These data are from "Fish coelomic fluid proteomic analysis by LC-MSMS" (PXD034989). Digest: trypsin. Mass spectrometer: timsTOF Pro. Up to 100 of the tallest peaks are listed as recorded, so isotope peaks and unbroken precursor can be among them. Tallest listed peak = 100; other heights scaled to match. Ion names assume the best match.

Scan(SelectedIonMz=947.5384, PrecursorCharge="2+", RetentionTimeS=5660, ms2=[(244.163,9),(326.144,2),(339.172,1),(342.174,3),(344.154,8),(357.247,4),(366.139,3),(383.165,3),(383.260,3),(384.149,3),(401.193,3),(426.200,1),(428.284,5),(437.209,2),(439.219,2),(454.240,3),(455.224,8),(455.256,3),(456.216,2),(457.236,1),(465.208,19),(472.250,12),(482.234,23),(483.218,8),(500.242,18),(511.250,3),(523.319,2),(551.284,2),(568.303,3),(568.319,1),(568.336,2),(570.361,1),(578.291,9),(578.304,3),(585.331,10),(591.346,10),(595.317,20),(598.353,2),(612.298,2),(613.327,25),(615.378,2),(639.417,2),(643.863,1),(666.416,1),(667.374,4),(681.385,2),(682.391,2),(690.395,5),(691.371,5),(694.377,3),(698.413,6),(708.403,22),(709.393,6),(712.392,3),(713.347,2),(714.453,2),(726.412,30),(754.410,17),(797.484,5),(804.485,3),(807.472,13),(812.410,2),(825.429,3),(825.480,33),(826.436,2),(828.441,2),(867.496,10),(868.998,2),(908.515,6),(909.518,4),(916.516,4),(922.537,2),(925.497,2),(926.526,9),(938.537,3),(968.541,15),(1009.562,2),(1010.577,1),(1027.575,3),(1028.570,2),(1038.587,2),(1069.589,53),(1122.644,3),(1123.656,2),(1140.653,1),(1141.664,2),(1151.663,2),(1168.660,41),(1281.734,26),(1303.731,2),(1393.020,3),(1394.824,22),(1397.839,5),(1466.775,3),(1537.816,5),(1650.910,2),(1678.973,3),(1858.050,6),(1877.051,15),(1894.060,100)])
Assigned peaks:
244.163 → y2
326.144 → b4-H2O
342.174 → int GQGV
344.154 → b4
357.247 → y3
383.165 → b5-H2O
383.260 → int GVLL
384.149 → b5-NH3
428.284 → y4
472.250 → a6
482.234 → b6-H2O
483.218 → b6-NH3
500.242 → b6
511.250 → int LYYA
585.331 → a7
591.346 → y5
595.317 → b7-H2O
613.327 → b7
698.413 → a8
708.403 → b8-H2O
709.393 → b8-NH3
726.412 → b8
754.410 → y6
797.484 → a9
807.472 → b9-H2O
825.480 → b9
867.496 → y7
908.515 → b10-H2O
909.518 → b10-H2O 13C
926.526 → b10
938.537 → p-H2O++
968.541 → y8
1009.562 → b11-H2O
1027.575 → b11
1028.570 → b11 13C
1069.589 → y9
1122.644 → b12-H2O
1123.656 → b12-H2O 13C
1140.653 → b12
1141.664 → b12 13C
1168.660 → y10
1281.734 → y11
1303.731 → b13
1394.824 → y12
1466.775 → b14
1537.816 → b15
1650.910 → b16
1678.973 → y15
1894.060 → p
Proposed peptide: GTGQGVLLVTTLYYAIPK (prob. 0.99)
Modified residues: none
Monoisotopic mass: 1893.0612 Da
Precursor mass error: +0.6 ppm
Share of listed intensity explained: 79%
Cleavages seen: 13 of 17
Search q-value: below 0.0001
From protein: Complement C3 isoform X1 (LOC106564830, A0A1S3L7F1)
Observed mass: 1893.062 Da